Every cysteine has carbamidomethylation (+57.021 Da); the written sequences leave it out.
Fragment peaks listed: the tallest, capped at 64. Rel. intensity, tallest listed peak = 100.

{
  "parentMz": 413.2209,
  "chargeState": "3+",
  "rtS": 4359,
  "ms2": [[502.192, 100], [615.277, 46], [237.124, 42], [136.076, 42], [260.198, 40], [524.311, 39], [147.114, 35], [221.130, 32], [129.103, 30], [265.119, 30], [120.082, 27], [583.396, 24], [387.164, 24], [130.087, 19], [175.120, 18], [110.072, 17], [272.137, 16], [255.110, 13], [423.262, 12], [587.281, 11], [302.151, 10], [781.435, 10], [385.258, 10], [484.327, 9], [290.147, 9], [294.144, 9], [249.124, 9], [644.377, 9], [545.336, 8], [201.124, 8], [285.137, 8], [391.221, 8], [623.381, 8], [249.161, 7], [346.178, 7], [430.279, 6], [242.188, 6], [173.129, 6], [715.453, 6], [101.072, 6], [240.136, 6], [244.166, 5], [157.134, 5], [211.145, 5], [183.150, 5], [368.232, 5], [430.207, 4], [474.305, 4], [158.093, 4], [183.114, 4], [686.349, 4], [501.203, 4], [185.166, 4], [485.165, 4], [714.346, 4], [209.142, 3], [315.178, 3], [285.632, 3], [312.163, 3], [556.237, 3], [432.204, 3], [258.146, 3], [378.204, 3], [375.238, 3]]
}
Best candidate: DRN(+0.98)DLVTYLK, firm, 99%
Modifications: deamidation on N3; Formula: C54H88N14O19; Precursor mass error: +4.7 ppm; Share of listed intensity explained: 63%; Protein match: Cytochrome c (CYC1, P53698); Protein's organism: Candida albicans; Observed mass: 1236.641 Da
Ions assigned: 147.114 -> y1, 260.198 -> y2, 423.262 -> y3, 524.311 -> y4, 623.381 -> y5, 272.137 -> b2, 387.164 -> b3, 502.192 -> b4, 615.277 -> b5, 714.346 -> b6, 129.103 -> y1-H2O, 130.087 -> y1-NH3, 242.188 -> y2-H2O, 255.110 -> b2-NH3, 485.165 -> b4-NH3, 587.281 -> a5, 686.349 -> a6, 173.129 -> int(VT-CO), 183.114 -> int(VT-H2O), 201.124 -> int(VT), 237.124 -> int(TY-CO), 265.119 -> int(TY), 378.204 -> int(TYL), 136.076 -> Imm-Y

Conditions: The sample was sourced from Candida albicans. Sample details: material: isolated mitochondria; extract: FASP trypsin digest. Digestion: trypsin. The instrument was LTQ Orbitrap Elite, and the fragmentation method was HCD.